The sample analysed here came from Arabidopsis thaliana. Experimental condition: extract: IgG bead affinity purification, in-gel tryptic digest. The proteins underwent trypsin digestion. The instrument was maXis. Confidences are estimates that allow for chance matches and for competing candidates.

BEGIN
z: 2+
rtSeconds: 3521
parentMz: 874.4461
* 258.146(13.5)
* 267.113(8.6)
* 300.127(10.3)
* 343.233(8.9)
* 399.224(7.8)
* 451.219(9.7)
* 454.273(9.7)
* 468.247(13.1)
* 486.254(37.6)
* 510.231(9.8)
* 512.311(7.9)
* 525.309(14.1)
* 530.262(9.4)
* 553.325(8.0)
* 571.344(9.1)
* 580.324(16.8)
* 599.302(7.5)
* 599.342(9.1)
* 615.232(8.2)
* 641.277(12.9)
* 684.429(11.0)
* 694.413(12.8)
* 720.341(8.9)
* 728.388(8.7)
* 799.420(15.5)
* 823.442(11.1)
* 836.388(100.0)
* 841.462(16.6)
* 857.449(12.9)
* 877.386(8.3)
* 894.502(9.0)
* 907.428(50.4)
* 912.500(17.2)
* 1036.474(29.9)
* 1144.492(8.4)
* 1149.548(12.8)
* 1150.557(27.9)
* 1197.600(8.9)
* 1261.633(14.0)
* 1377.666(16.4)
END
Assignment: SLGIDILEAPGATGDYR - high
Formula: C76H122N20O27; Precursor mass error: -0.7 ppm; Share of listed intensity explained: 59%; Bonds covered: 8 of 16; Observed mass: 1746.878 Da; Order taken from the database: S1-G3, P10-T13, G14-R17
What each peak is: b(3) 258.146, int. LGID 399.224, b(5)-18 468.247, b(5) 486.254, y(4) 510.231, a(6) 571.344, b(6) 599.342, b(7)-18 694.413, b(8)-18 823.442, y(8) 836.388, b(8) 841.462, b(9)-18 894.502, y(9) 907.428, b(9) 912.500, y(10) 1036.474, y(11) 1149.548, y(13) 1377.666